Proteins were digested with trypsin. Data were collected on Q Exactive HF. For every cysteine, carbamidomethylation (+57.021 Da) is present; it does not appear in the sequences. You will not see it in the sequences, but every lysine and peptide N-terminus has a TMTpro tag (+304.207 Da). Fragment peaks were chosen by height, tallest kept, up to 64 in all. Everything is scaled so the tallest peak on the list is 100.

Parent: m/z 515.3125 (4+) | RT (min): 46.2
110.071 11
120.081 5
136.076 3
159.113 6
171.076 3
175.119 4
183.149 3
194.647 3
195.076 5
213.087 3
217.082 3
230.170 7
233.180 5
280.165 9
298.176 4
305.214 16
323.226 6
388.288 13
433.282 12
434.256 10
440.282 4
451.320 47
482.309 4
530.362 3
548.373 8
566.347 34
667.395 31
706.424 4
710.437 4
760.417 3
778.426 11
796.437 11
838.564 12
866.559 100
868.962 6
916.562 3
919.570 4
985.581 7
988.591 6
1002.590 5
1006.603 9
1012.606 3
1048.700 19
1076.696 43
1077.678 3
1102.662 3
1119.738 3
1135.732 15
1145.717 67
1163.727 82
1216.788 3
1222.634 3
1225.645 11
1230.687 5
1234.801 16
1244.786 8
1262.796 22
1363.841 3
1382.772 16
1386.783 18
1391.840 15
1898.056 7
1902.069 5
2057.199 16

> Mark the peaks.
{"b2": 866.559, "b5": 1163.727, "b5-H2O": 1145.717, "y1": 451.320, "b4": 1076.696, "y2": 566.347, "y3": 667.395, "b6": 1262.796, "a4": 1048.700, "a6": 1234.801, "whole tag": 305.214, "b7": 1391.840, "a5": 1135.732, "a2": 838.564, "y4-H2O": 778.426, "y4": 796.437, "b1": 434.256, "int(PLS-H2O)": 280.165, "b6-H2O": 1244.786, "b3^2+": 482.309, "int(PLS)": 298.176, "int(TD)": 217.082, "a7": 1363.841, "int(KP)": 530.362}

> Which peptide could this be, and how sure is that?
{"EKPLSVETDK": "99%"}